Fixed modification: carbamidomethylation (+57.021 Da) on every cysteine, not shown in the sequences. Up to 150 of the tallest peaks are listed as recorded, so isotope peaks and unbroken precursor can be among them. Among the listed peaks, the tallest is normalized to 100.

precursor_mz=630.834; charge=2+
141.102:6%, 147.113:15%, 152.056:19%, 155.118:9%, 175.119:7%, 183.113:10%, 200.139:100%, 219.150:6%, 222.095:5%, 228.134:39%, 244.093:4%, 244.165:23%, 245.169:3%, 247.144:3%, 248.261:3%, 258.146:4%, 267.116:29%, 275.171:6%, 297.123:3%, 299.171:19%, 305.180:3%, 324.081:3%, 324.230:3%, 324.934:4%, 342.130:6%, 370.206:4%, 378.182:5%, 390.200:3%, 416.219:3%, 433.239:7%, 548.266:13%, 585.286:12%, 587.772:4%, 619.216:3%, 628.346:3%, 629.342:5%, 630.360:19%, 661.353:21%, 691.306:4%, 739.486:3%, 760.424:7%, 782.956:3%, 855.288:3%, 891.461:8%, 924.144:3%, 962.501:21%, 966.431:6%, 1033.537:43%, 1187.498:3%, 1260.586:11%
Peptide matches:
- NIAAMVLDQSAK 0.99
Modifications: none
Elemental formula: C53H93N15O18S
Bond coverage: 9 of 11
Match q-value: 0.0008
Species: Caenorhabditis elegans
Identified fragments:
ion	m/z
y1	147.113
a2	200.139
b2	228.134
int(DQ)	244.093
b3	299.171
y3	305.180
b4	370.206
y4-NH3	416.219
y4	433.239
y5	548.266
y6	661.353
y7	760.424
y8	891.461
y9	962.501
y10	1033.537

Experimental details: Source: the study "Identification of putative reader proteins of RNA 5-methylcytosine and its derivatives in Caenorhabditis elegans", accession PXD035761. organism=Caenorhabditis elegans. Conditions of this sample: material: whole worm lysate, RNA bait pulldown; time: gravid adult; medium: NGM plates with E. coli HB101. The protein sample was treated with trypsin for digestion. MS instrument: Q Exactive. Peaks come from MaxQuant's processed lists, in which most multiply charged fragments are given as 1+.